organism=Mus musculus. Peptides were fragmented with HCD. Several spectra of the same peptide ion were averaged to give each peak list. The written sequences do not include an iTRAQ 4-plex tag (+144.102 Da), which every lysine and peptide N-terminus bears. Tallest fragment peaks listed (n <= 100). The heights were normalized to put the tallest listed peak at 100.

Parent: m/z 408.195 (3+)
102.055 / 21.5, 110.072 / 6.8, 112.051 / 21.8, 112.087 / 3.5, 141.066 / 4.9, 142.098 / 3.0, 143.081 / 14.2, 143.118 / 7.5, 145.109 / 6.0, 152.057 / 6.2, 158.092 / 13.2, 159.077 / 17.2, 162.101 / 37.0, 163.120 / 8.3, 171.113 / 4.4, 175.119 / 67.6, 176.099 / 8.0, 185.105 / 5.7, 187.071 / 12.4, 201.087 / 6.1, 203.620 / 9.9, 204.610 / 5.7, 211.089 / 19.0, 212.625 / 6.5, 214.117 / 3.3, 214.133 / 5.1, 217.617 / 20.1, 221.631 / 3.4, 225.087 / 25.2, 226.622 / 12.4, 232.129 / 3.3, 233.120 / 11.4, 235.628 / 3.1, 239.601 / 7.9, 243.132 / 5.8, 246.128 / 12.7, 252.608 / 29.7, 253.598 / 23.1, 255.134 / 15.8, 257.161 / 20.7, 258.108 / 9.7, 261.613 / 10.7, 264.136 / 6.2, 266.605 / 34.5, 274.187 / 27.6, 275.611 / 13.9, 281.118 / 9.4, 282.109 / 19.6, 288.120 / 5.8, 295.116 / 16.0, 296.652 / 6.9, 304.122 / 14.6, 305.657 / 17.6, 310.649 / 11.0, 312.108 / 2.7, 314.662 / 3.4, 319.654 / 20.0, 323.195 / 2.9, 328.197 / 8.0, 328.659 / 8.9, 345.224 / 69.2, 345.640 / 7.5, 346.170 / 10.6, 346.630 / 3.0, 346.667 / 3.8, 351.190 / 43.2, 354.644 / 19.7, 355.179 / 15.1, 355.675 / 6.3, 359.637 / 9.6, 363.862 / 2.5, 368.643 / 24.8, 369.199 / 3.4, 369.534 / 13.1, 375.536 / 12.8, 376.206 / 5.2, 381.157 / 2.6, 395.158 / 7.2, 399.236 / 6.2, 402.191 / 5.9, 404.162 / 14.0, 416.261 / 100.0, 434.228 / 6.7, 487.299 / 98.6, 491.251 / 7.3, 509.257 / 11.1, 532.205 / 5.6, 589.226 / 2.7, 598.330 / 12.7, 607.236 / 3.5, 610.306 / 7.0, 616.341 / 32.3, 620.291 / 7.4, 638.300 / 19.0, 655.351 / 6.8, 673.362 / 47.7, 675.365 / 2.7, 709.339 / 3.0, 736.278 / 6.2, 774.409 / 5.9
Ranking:
  S(ph)HTGEAAAVR 99%
Modified residues: phosphorylation on S1 | Elemental formula: C44[13C]3H80N16[15N]O19P | Intensity explained: 67% | Bonds covered: 9 of 9 | From protein: Bcl-2-like protein 13 (Bcl2l13, P59017) | Protein positions: 387-396 | Species: Mus musculus | Order taken from the database: none
Ion assignments:
ion	m/z
E immonium	102.06
H immonium	110.07
R-NH3 immonium	112.09
int TG-H2O	141.07
int AA	143.08
int AV-CO	143.12
tag ion	145.11
y1-NH3+	158.09
int TG	159.08
int AV	171.11
y1+	175.12
b2-H3PO4++	176.10
int GE	187.07
int EA	201.09
int AAA	214.12
b2++	225.09
b3-H3PO4++	226.62
b4-H3PO4++	255.13
y2-NH3+	257.16
int GEA	258.11
b3-H2O++	266.61
y2+	274.19
b3++	275.61
int TGE	288.12
b4-H2O++	295.12
b4++	304.12
b1+	312.11
b5-H3PO4++	319.65
y3-NH3+	328.20
y3+	345.22
b2-H3PO4+	351.19
b5-H2O++	359.64
b5++	368.64
p-H3PO4+++	375.54
b6-H2O++	395.16
y4-NH3+	399.24
p-H2O+++	402.19
b6++	404.16
y4+	416.26
y5+	487.30
b4-H3PO4+	509.26
b3-H2O+	532.21
b4-H2O+	589.23
y6-H2O+	598.33
b4+	607.24
y6+	616.34
b5-H3PO4+	638.30
y7-H2O+	655.35
y7+	673.36
b6-H3PO4+	709.34
b5+	736.28
y8+	774.41